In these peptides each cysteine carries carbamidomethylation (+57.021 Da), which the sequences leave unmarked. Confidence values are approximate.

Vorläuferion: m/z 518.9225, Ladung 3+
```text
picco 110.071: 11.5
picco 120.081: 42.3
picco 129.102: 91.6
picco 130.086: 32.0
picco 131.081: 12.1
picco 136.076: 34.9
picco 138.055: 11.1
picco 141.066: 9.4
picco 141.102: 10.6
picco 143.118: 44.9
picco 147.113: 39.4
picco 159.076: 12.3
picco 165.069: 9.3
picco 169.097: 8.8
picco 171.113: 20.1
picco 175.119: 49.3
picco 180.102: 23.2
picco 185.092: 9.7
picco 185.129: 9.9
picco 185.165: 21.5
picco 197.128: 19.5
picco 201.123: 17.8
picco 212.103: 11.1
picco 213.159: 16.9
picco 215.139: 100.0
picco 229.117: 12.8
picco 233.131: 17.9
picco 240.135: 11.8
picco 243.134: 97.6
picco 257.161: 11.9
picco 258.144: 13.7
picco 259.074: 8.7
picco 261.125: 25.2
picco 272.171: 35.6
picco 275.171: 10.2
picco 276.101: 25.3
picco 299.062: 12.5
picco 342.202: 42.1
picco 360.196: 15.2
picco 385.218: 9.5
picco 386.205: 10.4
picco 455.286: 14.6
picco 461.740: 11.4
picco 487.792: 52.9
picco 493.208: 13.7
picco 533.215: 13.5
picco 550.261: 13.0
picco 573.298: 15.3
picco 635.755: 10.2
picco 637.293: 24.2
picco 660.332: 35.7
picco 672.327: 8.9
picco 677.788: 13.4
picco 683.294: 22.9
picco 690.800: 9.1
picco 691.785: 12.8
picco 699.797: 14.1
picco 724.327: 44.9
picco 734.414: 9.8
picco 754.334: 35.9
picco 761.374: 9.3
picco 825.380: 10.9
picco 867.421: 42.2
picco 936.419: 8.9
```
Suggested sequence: LEVIM(ox)QTSSM(ox)QQK
Estimated probability: 0.99
Elemental formula: C63H111N17O24S2 | Mass error: +1.8 ppm | Share of listed intensity explained: 43% | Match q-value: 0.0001 | Precursor neutral mass: 1553.746 Da | Stretches of unproven order: L1-E2, M5-Q6, M10-Q11
Matched peaks: a2 = 215.139, b2 = 243.134, y1-H2O = 129.102, y6 = 724.327, b3 = 342.202, y1 = 147.113, y6-CH4SO = 660.332, y1-NH3 = 130.086, y5 = 637.293, y5-CH4SO = 573.298, int(VIM(ox)) = 360.196, b4 = 455.286, y2-NH3 = 258.144, y4 = 550.261, y2-H2O = 257.161, y7 = 825.380, y3-NH3 = 386.205, y2 = 275.171, y3-H2O = 385.218, y7-CH4SO = 761.374

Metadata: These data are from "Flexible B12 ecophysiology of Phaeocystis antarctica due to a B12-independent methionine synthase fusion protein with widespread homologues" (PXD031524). Sample source (organism): Phaeocystis antarctica. The peptides result from digestion with trypsin. The peptides were measured on Q Exactive.